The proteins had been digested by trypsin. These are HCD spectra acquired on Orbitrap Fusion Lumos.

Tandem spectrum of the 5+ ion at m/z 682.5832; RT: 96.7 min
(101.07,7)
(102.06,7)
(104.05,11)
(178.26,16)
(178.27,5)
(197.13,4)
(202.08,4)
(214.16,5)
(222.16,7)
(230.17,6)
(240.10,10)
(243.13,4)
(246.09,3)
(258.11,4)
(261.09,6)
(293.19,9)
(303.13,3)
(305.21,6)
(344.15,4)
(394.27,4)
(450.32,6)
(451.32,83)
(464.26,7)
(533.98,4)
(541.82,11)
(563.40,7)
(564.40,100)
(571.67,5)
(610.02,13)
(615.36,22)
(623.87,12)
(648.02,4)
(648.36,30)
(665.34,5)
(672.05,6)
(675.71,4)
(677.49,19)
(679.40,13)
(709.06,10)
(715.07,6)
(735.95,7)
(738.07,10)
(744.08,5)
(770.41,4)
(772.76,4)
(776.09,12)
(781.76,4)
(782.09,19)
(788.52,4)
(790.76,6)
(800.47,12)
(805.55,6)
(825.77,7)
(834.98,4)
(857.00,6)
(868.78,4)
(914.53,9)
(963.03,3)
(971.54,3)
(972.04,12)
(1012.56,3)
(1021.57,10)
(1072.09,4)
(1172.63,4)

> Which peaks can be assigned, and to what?
451.32 = y1 +K(+304.21) | 564.40 = y2 +I | 677.49 = y3 +I | 805.55 = y4 +Q | 679.40 = b6²⁺ | 735.95 = b7²⁺ +L | 800.47 = b8²⁺ +E | 533.98 = b8³⁺ | 857.00 = b9²⁺ +L | 571.67 = b9³⁺ | 914.53 = b10²⁺ +D | 610.02 = b10³⁺ | 972.04 = b11²⁺ +D | 648.36 = b11³⁺ | 1021.57 = b12²⁺ +V | 1072.09 = b13²⁺ +T | 715.07 = b13³⁺ | 744.08 = b14³⁺ +S | 1172.63 = b15²⁺ +N | 782.09 = b15³⁺ | 825.77 = b16³⁺ +M | 868.78 = b17³⁺ +E | 788.52 = y4-NH3 | 963.03 = b11-H2O²⁺ | 1012.56 = b12-H2O²⁺ | 102.06 = a1 | 202.08 = int. SN | 240.10 = int. EQ-H2O | 243.13 = int. LE | 246.09 = int. NM | 258.11 = int. EQ | 261.09 = int. ME | 303.13 = int. TSN | 344.15 = int. LDD | 101.07 = Q immonium | 104.05 = M immonium | 305.21 = whole tag

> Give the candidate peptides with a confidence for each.
EK(+304.21)SEFK(+304.21)LELDDVTSNMEQIIK(+304.21) (confident, 99%)

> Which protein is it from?
Myosin-6 (Myh6, Q02566), residues 1222 to 1242 (shared; other genes: 1).

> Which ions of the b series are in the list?
b6, b7, b8, b9, b10, b11, b12, b13, b14, b15, b16 and b17.